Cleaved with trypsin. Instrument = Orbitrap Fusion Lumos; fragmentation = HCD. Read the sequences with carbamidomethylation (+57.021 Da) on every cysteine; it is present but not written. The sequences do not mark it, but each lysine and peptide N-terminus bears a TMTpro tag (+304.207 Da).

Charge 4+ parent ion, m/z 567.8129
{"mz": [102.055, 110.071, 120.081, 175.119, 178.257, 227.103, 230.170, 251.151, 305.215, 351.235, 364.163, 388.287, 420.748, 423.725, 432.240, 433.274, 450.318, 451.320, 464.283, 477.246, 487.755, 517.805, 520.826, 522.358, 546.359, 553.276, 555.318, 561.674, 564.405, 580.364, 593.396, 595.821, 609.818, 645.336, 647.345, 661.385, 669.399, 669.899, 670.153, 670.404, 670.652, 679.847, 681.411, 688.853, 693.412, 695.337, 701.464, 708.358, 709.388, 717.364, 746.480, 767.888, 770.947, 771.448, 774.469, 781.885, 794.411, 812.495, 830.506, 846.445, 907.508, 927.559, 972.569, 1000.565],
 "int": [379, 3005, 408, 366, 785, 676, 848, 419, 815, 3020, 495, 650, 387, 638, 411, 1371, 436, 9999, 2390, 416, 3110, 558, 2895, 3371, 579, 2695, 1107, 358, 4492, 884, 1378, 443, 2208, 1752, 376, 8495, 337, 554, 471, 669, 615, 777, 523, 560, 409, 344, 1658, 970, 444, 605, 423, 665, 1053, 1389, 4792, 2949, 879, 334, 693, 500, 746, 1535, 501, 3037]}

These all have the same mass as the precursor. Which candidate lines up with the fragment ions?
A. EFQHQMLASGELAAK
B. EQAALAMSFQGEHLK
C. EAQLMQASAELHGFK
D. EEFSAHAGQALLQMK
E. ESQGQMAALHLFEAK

EFQHQMLASGELAAK (A). b and y ions that find a matching peak: 13 for A, 5 for B, 2 for C, 1 for D and 2 for E.

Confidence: 0.99
Peak annotations:
E immonium 102.055
H immonium 110.071
F immonium 120.081
cleaved tag 305.215
b_4^2 423.725
y_1 451.320
b_5^2 487.755
y_2 522.358
b_6^2 553.276
y_3 593.396
b_7^2 609.818
b_8^2 645.336
b_9-H2O^2 679.847
b_9^2 688.853
b_10-H2O^2 708.358
b_3 709.388
b_10^2 717.364
b_11^2 781.885
b_4 846.445
Likely co-fragmented peptide: QLDLPEHLK [z=3] - b_2 546.359, y_2 564.405, b_3 661.385, y_3 701.464, b_4 774.469, y_4 830.506, y_5 927.559, b_6 1000.565